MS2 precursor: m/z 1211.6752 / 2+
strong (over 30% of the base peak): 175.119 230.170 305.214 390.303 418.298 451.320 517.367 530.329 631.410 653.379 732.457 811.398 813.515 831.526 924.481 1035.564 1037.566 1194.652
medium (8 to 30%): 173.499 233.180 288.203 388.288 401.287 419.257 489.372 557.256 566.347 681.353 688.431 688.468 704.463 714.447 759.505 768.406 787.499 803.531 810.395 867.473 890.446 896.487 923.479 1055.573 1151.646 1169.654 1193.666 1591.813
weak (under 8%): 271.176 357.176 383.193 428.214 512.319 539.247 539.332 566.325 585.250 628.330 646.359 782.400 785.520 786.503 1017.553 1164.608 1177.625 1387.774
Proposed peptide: [TMTpro]-LVNTVPSATAEPAVDSDK[TMTpro] 90%
Modifications: a TMTpro tag on the N-terminus and a TMTpro tag on K18 | Monoisotopic mass: 2421.3248 Da | Precursor error: +4.6 ppm | Bond coverage: 12 of 17 | Protein's organism: Rattus norvegicus | Observed mass: 2421.336 Da | Residues whose order the peaks leave open: P6-A10, P12-A13
Assignments:
  732.457 b(4)
  418.298 b(1)
  831.526 b(5)
  1035.564 y(7)
  451.320 y(1)
  517.367 b(2)
  631.410 b(3)
  653.379 y(3)
  305.214 cleaved tag
  813.515 b(5)-H2O
  390.303 a(1)
  1591.813 y(13)
  768.406 y(4)
  803.531 a(5)
  714.447 b(4)-H2O
  704.463 a(4)
  867.473 y(5)
  566.347 y(2)
  557.256 internal PSATAE
  489.372 a(2)
  1387.774 b(11)
  1164.608 y(8)
  383.193 internal PAVD
  357.176 internal PSAT
  1017.553 y(7)-H2O
  428.214 internal PSATA
  585.250 internal PAVDSD

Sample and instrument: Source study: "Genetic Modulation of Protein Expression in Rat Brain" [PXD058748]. Species: Rattus norvegicus. Cleavage enzyme: trypsin. Instrument used: Orbitrap Fusion. Fragmentation used: HCD.